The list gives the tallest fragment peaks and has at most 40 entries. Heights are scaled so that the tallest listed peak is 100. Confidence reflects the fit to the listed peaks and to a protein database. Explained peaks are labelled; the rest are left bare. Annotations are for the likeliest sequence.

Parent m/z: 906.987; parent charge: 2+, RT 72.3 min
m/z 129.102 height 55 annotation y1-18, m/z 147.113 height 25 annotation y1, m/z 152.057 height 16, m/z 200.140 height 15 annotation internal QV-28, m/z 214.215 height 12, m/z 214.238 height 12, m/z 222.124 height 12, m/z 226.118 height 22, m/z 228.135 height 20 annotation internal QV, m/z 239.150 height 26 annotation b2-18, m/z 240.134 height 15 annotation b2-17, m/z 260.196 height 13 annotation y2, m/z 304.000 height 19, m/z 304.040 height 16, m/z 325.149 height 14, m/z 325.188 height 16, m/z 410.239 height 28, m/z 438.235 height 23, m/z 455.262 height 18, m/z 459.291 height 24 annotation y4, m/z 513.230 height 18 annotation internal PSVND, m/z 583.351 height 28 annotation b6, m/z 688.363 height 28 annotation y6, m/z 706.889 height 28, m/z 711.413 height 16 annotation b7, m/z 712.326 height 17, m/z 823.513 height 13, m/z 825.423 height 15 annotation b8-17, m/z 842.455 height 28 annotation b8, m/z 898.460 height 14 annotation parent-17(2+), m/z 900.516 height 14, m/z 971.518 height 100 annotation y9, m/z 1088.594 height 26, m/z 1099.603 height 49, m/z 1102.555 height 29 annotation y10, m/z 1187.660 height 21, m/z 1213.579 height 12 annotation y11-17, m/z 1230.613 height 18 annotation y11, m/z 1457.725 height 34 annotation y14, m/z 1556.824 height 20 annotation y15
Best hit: KQVGGIQMPSVNDAQIK
Assignment confidence: 99%
Also possible: none
Modified residues: none
Molecular formula: C77H133N23O25S
Intensity explained: 60%
Bonds covered: 9 of 16
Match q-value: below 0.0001
Precursor neutral mass: 1811.959 Da

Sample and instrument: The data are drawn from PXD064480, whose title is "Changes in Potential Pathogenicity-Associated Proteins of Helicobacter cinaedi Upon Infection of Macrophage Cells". Species sampled: Helicobacter cinaedi CCUG 18818 = ATCC BAA-847. Digestion: trypsin. Measurements were performed with Q Exactive HF as the instrument.